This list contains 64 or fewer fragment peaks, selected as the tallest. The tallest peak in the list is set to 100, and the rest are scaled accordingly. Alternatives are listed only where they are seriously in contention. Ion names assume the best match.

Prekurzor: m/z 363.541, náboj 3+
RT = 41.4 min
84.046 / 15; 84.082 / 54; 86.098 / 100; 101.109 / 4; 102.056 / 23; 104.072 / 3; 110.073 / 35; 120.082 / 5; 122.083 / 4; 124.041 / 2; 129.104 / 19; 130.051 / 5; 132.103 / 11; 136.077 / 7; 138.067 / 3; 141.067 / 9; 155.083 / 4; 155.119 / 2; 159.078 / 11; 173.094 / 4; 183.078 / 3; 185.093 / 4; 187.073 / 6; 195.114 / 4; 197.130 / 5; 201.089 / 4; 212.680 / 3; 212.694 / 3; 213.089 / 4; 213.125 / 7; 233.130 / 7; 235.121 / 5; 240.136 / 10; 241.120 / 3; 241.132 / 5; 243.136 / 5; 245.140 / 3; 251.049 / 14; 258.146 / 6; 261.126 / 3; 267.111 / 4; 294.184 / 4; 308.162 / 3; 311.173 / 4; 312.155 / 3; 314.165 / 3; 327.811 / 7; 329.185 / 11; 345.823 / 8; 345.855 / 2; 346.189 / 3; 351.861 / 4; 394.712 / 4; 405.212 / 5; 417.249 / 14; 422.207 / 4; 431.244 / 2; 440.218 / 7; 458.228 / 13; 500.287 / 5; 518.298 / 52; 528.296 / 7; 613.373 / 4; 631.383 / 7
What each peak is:
132.103 y1
417.249 y3
518.298 y4
631.383 y5
258.146 b2
329.185 b3
458.228 b4
243.136 y2-H2O
500.287 y4-H2O
613.373 y5-H2O
240.136 b2-H2O
241.120 b2-NH3
311.173 b3-H2O
312.155 b3-NH3
440.218 b4-H2O
101.109 a1
173.094 int(EA-CO)
183.078 int(EA-H2O)
201.089 int(EA)
84.046 immonium E-H2O
84.082 immonium K-NH3
86.098 immonium L/I
102.056 immonium E
Sequence: KEAELTREL, probability 99%
Bond coverage: 6 of 8
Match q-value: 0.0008
From protein: Unconventional myosin-X (MYO10, Q9HD67)

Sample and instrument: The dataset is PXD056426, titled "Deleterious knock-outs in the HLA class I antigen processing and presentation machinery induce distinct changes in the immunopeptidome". Taxonomy: Homo sapiens. The study examines how knocking out single genes of the HLA class I antigen processing and presentation machinery (B2M, TAP1, TAP2, TAPBP, IRF2, PDIA3, ERAP1, GANAB, SPPL3, CANX, CALR) in isogenic HAP1 cells changes the presented immunopeptidome compared with wild type cells. Three biological replicates per clone were immunoprecipitated for HLA-I peptides and measured by DDA and DIA, alongside shotgun proteomics. The sample: strain: HAP1; material: cultured cells; extract: HLA class I immunopeptides (W6/32 immunoprecipitation). Digestion protocol: none (no protease). The spectra come from Q Exactive HF, and fragmentation was by HCD.